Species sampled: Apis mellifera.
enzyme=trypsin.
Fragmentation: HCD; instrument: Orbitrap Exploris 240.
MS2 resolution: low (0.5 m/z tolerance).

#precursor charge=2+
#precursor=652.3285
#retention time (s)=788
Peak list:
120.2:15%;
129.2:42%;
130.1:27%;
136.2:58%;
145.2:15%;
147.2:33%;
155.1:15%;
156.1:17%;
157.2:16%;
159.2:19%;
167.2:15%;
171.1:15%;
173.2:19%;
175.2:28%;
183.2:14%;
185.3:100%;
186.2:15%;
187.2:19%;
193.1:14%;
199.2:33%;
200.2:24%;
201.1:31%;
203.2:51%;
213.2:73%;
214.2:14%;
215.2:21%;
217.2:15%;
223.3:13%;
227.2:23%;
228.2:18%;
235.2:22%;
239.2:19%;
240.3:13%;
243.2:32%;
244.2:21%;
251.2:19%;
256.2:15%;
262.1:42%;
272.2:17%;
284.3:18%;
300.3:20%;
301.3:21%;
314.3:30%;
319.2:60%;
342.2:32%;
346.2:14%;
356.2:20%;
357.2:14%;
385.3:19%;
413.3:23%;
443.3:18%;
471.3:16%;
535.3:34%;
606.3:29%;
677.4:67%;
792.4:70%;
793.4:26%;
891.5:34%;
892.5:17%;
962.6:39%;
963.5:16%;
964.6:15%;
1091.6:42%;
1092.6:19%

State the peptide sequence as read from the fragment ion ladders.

From precursor m/z 652.3285 and charge 2+, the neutral mass comes to 1302.642 Da.

Beginning at water plus a proton (19.018), read the y ions from the C-terminus:
y1 175.2: +156.2 = R
y2 262.1: +86.9 = S
y? 535.3: +273.2 = a gap that could be S + W
y? 606.3: +71.0 = A
y? 677.4: +71.1 = A
y? 792.4: +115.0 = D
y? 891.5: +99.1 = V
y? 962.6: +71.1 = A
y? 1091.6: +129.0 = E
Delta mass, final y ion to intact peptide (MH+): 212.0 = a gap that could be D + P, or L/I + V

b ions in order from the N-terminus, measured from a proton (1.007):
b2 213.2: +212.2 = a gap that could be D + P, or L/I + V
b3 342.2: +129.0 = E
b4 413.3: +71.1 = A

So far the sequence reads <212.2>EAVDAA<273.2>SR, with masses in place of the unread parts.

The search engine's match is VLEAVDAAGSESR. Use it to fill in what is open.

212.2 Da is VL, whose residues add up to 212.152.
273.2 Da is GSE, whose residues add up to 273.096.
Whole peptide: calculated 1302.642 Da, measured 1302.642.

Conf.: almost certain, 99%
Marked peaks: 175.2: y(1), 262.1: y(2), 535.3: y(5), 606.3: y(6), 677.4: y(7), 792.4: y(8), 891.5: y(9), 962.6: y(10), 1091.6: y(11), 213.2: b(2), 342.2: b(3), 413.3: b(4), 185.3: a(2), 314.3: a(3), 385.3: a(4), 793.4: y(8) isotope, 892.5: y(9) isotope, 963.5: y(10) isotope, 1092.6: y(11) isotope